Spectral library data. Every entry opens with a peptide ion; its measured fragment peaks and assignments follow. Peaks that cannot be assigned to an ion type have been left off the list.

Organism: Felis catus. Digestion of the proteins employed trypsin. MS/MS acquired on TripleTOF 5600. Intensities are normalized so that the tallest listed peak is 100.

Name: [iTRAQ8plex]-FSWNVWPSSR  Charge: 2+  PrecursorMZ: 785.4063
    (159.0929,10) [imm. W]
    (175.1204,9) [y1]
    (424.2841,6) [a1]
    (429.2050,11) [y4-NH3]
    (446.2380,23) [y4]
    (452.2760,18) [b1]
    (521.2950,3) [b2-H2O]
    (539.3028,4) [b2]
    (632.3231,9) [y5]
    (731.3743,5) [y6]
    (839.4254,7) [b4]
    (845.4296,7) [y7]
    (938.5215,7) [b5]
    (1031.4985,8) [y8]
    (1118.5430,25) [y9]
    (1124.6047,5) [b6]
    (1569.8096,100) [parent]
Posterior probability: 0.99

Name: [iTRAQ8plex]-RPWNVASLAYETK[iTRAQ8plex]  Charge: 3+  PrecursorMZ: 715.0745
    (136.0772,72) [imm. Y]
    (159.0898,16) [imm. W]
    (451.3181,100) [y1]
    (461.3044,16) [b1]
    (552.3694,28) [y2]
    (558.3090,21) [b7^2]
    (681.3978,34) [y3]
    (844.4661,20) [y4]
    (858.4734,16) [b4]
    (957.5613,17) [b5]
    (1028.5891,36) [b6]
    (1097.6146,31) [b7-H2O]
    (1115.6338,28) [b7]
    (1211.6971,25) [b8-NH3]
    (1228.7036,17) [b8]
    (1299.7472,18) [b9]
Posterior probability: 0.99

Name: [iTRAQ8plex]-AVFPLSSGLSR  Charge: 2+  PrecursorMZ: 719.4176
    (158.0928,3) [y1-NH3]
    (175.1178,13) [y1]
    (245.1244,5) [y2-NH3]
    (305.2120,7) [intact tag]
    (348.2483,3) [a1]
    (376.2471,36) [b1]
    (432.2568,3) [y4]
    (447.3186,4) [a2]
    (475.3140,18) [b2]
    (589.2927,3) [y6-NH3]
    (606.3210,4) [y6]
    (622.3893,8) [b3]
    (799.4255,3) [y8-NH3]
    (816.4537,33) [y8]
    (946.4932,3) [y9-NH3]
    (963.5273,25) [y9]
    (1062.5897,18) [y10]
    (1437.8279,100) [parent]
Posterior probability: 0.99

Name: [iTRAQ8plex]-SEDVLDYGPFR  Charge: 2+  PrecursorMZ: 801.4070
    (136.0758,2) [imm. Y]
    (175.1195,7) [y1]
    (217.1339,2) [int(PF-CO)]
    (245.1285,2) [int(PF)]
    (305.1607,2) [y2-NH3]
    (392.2409,4) [b1]
    (402.2114,8) [y3-NH3]
    (419.2477,2) [y3]
    (459.2350,6) [y4-NH3]
    (476.2563,5) [y4]
    (521.2856,4) [b2]
    (622.3054,4) [y5-NH3]
    (636.3128,20) [b3]
    (639.3261,67) [y5]
    (735.3887,4) [b4]
    (754.3652,2) [y6]
    (848.4684,4) [b5]
    (867.4366,4) [y7]
    (963.4909,25) [b6]
    (966.5078,14) [y8]
    (1081.5345,6) [y9]
    (1183.5714,3) [b8]
    (1210.5889,4) [y10]
    (1601.8118,100) [parent]
Posterior probability: 0.99